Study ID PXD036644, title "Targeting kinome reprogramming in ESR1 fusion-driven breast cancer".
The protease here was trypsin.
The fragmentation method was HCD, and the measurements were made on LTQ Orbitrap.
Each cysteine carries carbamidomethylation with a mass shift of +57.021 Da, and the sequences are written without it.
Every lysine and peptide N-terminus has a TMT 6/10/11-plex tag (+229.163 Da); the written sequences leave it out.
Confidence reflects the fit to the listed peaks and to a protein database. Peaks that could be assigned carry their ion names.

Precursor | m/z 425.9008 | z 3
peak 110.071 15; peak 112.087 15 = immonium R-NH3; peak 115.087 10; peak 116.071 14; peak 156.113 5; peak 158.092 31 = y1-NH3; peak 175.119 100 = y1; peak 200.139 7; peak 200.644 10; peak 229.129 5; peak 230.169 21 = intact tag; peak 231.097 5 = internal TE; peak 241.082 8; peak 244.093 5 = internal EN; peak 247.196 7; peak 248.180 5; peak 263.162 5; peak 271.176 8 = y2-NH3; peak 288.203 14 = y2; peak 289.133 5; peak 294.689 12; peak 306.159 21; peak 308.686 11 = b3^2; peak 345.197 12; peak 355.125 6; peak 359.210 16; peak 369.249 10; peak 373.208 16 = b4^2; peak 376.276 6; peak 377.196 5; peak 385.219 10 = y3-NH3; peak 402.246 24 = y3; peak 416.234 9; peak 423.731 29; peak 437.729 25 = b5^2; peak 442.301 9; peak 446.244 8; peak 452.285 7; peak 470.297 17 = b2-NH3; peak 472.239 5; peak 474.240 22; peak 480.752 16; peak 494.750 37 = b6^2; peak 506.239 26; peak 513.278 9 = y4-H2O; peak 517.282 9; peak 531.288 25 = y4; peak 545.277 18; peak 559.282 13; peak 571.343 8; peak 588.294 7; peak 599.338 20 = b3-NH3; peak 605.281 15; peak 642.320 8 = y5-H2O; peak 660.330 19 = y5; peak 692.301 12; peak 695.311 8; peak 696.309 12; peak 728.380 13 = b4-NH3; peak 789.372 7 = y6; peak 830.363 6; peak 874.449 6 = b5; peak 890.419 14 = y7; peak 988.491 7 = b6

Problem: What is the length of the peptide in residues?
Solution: Peptide length = 8 residues.

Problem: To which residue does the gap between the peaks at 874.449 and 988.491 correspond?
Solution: The difference is 114.042, which corresponds to asparagine (N), residue mass 114.043.

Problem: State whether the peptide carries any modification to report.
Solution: No, there is none to report.

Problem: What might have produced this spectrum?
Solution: RTEEENLR, secure, 99%

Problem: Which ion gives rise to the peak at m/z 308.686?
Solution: m/z 308.686 is b3^2: the first 3 residues (RTE), charge 2+.